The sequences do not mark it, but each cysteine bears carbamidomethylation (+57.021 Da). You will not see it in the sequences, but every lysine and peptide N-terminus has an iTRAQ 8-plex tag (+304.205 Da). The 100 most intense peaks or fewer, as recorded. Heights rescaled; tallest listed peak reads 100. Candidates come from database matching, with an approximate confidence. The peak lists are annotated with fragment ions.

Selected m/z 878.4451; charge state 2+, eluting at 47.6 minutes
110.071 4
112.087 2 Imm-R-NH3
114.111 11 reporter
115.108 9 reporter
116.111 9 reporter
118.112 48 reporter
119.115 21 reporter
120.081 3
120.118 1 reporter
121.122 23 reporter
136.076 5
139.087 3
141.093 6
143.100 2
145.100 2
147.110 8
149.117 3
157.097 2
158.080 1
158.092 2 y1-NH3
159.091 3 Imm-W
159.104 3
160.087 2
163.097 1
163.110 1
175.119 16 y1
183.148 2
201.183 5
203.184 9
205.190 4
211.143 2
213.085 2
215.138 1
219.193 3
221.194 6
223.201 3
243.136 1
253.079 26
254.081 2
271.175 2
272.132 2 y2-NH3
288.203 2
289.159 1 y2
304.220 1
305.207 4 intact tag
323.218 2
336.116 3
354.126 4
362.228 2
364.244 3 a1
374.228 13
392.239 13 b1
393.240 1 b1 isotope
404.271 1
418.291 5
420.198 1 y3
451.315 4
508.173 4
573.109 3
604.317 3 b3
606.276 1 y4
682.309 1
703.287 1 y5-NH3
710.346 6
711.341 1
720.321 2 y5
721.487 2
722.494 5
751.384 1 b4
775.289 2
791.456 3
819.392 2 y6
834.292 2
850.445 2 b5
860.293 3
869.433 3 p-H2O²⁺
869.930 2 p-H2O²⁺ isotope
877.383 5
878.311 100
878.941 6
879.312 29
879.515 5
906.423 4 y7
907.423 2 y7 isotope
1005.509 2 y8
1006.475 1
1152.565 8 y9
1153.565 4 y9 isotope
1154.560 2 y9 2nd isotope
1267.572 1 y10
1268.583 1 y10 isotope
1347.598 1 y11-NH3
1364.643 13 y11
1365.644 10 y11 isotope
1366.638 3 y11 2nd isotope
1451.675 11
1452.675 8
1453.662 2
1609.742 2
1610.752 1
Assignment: SPDFVSVNWMNR
ID confidence: confident, 99%
Molecular formula: C71[13C]7H118N21[15N]O22S
Mass error: +2.3 ppm
Precursor neutral mass: 1754.876 Da
Residues the ladder does not order: none

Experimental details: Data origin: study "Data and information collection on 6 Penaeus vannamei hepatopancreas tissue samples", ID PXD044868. Origin (species): Penaeus vannamei. Experimental condition: material: hepatopancreas; treatment: white spot syndrome virus infection; time: 12 h post infection. Digestion: trypsin. Mass spectrometer used: Q Exactive HF.